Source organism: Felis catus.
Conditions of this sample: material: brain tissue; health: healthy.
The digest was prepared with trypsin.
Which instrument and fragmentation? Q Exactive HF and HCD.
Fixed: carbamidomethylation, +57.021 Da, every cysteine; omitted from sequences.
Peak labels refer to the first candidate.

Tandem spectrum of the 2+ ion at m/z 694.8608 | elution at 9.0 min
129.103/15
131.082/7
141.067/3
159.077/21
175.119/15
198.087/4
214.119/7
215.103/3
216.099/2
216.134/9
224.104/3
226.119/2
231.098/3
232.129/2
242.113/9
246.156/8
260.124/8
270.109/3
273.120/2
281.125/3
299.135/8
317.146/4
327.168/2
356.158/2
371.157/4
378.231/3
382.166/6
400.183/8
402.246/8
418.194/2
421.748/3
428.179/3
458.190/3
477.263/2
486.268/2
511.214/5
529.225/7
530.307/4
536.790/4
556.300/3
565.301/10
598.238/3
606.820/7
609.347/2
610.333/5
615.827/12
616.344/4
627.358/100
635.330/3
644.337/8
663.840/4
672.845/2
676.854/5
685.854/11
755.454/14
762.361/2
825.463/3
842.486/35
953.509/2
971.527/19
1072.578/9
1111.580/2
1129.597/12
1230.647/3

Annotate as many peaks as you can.
mz,ion
175.119,y(1)
246.156,y(2)
402.246,y(4)
530.307,y(5)
627.358,y(6)
755.454,y(7)
378.231,y(7)++
842.486,y(8)
421.748,y(8)++
971.527,y(9)
486.268,y(9)++
1072.578,y(10)
536.790,y(10)++
1129.597,y(11)
565.301,y(11)++
1230.647,y(12)
615.827,y(12)++
644.337,y(13)++
159.077,b(2)
260.124,b(3)
317.146,b(4)
418.194,b(5)
762.361,b(8)
610.333,y(6)-NH3
825.463,y(8)-NH3
953.509,y(9)-H2O
477.263,y(9)-H2O++
1111.580,y(11)-H2O
556.300,y(11)-H2O++
606.820,y(12)-H2O++
635.330,y(13)-H2O++
141.067,b(2)-H2O
242.113,b(3)-H2O
299.135,b(4)-H2O
400.183,b(5)-H2O
529.225,b(6)-H2O
131.082,a(2)
232.129,a(3)
685.854,p-H2O++
198.087,GTG-H2O internal
216.099,GTG internal
216.134,SK internal
226.119,PQ internal
231.098,TE internal

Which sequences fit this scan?
TGTGTESKPQGVAR
Match probability: 99%

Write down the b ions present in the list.
b2, b3, b4, b5 and b8.

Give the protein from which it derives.
Ankyrin 2 (ANK2, A0ABI7Y0V4), residues 2417 to 2430.

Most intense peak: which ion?
The ion at m/z 627.358 is y(6), corresponding to the last 6 residues (PQGVAR), charge 1+.

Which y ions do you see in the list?
y1, y2, y4, y5, y6, y7, y8, y9, y10, y11, y12 and y13.